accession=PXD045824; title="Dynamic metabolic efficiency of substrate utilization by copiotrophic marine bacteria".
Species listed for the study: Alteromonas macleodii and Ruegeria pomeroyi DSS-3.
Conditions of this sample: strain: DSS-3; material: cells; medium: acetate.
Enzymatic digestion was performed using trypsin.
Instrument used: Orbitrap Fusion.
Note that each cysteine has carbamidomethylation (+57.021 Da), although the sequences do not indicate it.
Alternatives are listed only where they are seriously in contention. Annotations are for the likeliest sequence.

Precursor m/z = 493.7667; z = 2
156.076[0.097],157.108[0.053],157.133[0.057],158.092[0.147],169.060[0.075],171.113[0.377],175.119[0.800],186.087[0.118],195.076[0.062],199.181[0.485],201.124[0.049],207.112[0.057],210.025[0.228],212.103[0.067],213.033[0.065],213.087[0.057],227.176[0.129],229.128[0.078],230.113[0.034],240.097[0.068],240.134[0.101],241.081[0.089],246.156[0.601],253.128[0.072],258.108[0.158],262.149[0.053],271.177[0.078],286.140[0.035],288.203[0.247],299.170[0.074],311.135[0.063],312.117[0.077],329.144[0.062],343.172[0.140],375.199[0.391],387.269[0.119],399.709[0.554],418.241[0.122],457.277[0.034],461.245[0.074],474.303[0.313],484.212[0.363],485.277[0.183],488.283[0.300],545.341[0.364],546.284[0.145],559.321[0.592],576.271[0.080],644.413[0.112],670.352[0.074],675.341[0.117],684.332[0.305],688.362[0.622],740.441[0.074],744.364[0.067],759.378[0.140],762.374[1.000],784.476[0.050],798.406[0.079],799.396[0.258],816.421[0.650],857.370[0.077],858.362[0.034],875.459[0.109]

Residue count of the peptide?
It has 9 residues.

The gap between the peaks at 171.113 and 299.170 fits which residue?
Peak-to-peak difference 128.057; matches glutamine (Q), residue mass 128.059.

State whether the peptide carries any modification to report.
No, none to report.

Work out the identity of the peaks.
[(157.108, "y1-H2O"), (158.092, "y1-NH3"), (171.113, "b2"), (175.119, "y1"), (229.128, "y2-NH3"), (230.113, "QE-CO internal"), (240.097, "QE-H2O internal"), (246.156, "y2"), (258.108, "QE internal"), (271.177, "a3"), (299.170, "b3"), (311.135, "QEA-H2O internal"), (329.144, "QEA internal"), (375.199, "y3"), (399.709, "y7-H2O++"), (488.283, "y4"), (559.321, "y5"), (670.352, "y6-H2O"), (688.362, "y6"), (798.406, "y7-H2O"), (799.396, "y7-NH3"), (816.421, "y7")]

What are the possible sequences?
AVQEALEAR (prob. 99%)

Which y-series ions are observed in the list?
y1, y2, y3, y4, y5, y6 and y7.

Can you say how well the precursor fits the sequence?
From the calculated m/z, 493.7669, an error of -0.4 ppm follows.

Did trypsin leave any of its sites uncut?
No site was missed.